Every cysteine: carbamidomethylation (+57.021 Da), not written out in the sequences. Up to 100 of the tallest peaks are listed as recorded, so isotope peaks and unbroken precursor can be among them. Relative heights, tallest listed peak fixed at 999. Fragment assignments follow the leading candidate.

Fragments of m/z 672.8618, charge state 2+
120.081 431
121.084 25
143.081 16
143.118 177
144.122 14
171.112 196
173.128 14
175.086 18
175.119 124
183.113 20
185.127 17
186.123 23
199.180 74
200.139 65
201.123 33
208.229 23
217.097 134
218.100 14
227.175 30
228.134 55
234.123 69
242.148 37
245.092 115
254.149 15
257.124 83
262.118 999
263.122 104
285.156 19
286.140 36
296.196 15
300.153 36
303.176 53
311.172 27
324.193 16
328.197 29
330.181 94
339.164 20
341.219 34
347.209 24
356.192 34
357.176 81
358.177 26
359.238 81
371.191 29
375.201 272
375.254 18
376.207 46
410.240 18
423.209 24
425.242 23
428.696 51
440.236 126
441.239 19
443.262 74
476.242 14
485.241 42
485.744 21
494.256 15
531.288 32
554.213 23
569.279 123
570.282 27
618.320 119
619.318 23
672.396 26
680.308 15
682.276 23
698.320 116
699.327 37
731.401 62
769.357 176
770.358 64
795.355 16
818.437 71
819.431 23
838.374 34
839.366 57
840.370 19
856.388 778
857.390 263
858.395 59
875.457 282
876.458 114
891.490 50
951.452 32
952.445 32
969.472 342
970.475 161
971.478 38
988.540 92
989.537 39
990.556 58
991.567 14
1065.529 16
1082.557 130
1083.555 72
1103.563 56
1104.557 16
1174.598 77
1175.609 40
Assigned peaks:
m/z 175.119: y1+ +R
m/z 359.238: y3+ +LA
m/z 531.288: y5+ +GD
m/z 618.320: y6+ +S
m/z 731.401: y7+ +L
m/z 818.437: y8+ +S
m/z 875.457: y9+ +G
m/z 988.540: y10+ +L
m/z 1103.563: y11+ +D
m/z 1174.598: y12+ +A
m/z 171.112: b2+ +AV
m/z 242.148: b3+ +A
m/z 357.176: b4+ +D
m/z 339.164: b4-H2O+
m/z 143.118: a2+
m/z 286.140: internal VAD
m/z 300.153: internal ADL
m/z 144.122: a2+ isotope
m/z 358.177: b4+ isotope
m/z 619.318: y6+ isotope
m/z 876.458: y9+ isotope
m/z 989.537: y10+ isotope
m/z 1104.557: y11+ isotope
m/z 1175.609: y12+ isotope
Putative IDs:
1. AVADLGSLSGDLAR	very strong, 99%
Mods: none | Formula: C56H97N17O21 | Theoretical neutral mass: 1343.7045 Da | Intensity explained: 23% | Cleavages seen: 10 of 13 | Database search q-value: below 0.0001 | Precursor neutral mass: 1343.709 Da | Order taken from the database: A1-V2, G10-D11, L12-A13

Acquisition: For digestion, trypsin was used. Instrument = Q Exactive; fragmentation = HCD.